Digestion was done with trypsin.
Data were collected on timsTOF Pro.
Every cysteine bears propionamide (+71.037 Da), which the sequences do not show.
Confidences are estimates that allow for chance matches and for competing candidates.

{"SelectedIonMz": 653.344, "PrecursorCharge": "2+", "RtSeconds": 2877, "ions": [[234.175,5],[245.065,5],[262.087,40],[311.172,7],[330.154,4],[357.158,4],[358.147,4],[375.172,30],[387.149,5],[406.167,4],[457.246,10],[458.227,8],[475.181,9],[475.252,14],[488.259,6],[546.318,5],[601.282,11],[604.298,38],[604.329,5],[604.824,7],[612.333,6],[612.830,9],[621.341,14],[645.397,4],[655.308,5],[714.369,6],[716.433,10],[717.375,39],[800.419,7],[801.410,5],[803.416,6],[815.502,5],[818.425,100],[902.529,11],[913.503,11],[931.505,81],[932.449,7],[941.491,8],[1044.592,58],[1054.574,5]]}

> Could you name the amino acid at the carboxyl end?
Lysine, i.e. K.

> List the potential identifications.
NM(ox)LLTLEQEAK - confident, 99%

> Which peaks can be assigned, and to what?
{"b2": 262.087, "b3-64": 311.172, "b3-18": 357.158, "b3-17": 358.147, "b3": 375.172, "internal EQE": 387.149, "y4-18": 457.246, "y4-17": 458.227, "y4": 475.252, "b4": 488.259, "y5": 604.298, "prec-64^2": 621.341, "y6": 717.375, "y7-18": 800.419, "y7-17": 801.410, "y7": 818.425, "y8-18": 913.503, "y8": 931.505, "b8-18": 941.491, "y9": 1044.592}